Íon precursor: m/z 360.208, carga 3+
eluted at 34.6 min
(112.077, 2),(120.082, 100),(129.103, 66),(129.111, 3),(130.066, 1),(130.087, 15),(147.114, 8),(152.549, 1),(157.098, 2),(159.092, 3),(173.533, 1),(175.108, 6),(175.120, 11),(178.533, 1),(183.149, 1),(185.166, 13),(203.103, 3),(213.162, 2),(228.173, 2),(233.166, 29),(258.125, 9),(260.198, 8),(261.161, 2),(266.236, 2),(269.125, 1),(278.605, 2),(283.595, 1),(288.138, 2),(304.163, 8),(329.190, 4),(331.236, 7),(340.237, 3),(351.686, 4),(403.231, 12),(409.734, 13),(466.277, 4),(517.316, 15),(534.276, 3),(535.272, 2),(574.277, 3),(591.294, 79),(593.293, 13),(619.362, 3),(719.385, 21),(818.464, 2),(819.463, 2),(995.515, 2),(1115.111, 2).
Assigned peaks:
175.120 → y1
304.163 → y2
403.231 → y3
534.276 → y4
591.294 → y5
719.385 → y6
818.464 → y7
409.734 → y7^2
466.277 → y8^2
261.161 → b2
574.277 → y5-NH3
351.686 → y6-NH3^2
233.166 → a2
185.166 → internal-IV-CO
213.162 → internal-IV
228.173 → internal-VK
288.138 → internal-GMV
120.082 → immonium F
819.463 → y7 isotope
Interpretation: FIVKGMVER
Posterior probability: 99%
Elemental formula: C49H83N13O12S; Monoisotopic mass: 1077.6005 Da; Intensity explained: 62%; Species: Homo sapiens; Observed mass: 1077.602 Da

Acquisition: Species: Homo sapiens. Proteolysis: trypsin. Note that fragmentation was by HCD.